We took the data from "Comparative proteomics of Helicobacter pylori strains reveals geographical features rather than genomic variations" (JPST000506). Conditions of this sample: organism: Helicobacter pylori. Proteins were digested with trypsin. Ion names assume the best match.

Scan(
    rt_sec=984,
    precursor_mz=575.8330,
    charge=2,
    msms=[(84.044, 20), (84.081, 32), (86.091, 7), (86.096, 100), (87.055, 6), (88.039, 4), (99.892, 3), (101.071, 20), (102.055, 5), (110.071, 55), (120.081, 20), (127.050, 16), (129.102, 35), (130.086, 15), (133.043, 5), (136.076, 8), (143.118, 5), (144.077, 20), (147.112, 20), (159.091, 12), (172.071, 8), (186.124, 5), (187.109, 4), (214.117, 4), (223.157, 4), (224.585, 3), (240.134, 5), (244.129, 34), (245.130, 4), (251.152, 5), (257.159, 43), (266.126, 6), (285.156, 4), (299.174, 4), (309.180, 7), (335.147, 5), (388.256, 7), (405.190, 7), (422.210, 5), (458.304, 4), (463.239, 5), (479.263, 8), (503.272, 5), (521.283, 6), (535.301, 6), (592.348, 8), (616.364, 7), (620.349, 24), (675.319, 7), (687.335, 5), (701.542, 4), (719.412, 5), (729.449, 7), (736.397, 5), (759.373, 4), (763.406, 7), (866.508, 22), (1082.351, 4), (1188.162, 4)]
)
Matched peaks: {"y1+ +K": 147.112, "y3+ +LQ": 388.256, "y5+ +ID": 616.364, "y6+ +I": 729.449, "y7+ +H": 866.508, "b1+ +[Carbamidomethyl]-N": 172.071, "b2+ +I": 285.156, "b3+ +H": 422.210, "b4+ +I": 535.301, "b6+ +ID": 763.406, "y1-H2O+": 129.102, "y1-NH3+": 130.086, "b3-NH3+": 405.190, "a1+": 144.077, "a2+": 257.159, "internal-IH-CO": 223.157, "internal-IH": 251.152, "internal-HIID": 479.263, "Imm-Q-NH3": 84.044, "Imm-K-NH3": 84.081, "Imm-L/I": 86.096, "Imm-N": 87.055, "Imm-D": 88.039, "Imm-Q": 101.071, "Imm-H": 110.071}
Peptide call: [Carbamidomethyl]-NIHIIDLQK 0.85
PTMs: carbamidomethylation on the N-terminus; Chemical formula: C51H87N15O15; Share of listed intensity explained: 65%; Bonds covered: 6 of 8; Protein: Small ribosomal subunit protein uS2 (rpsB, P56009); Taxon: Helicobacter pylori; Neutral mass: 1149.651 Da; Residues the ladder does not order: I5-D6, L7-Q8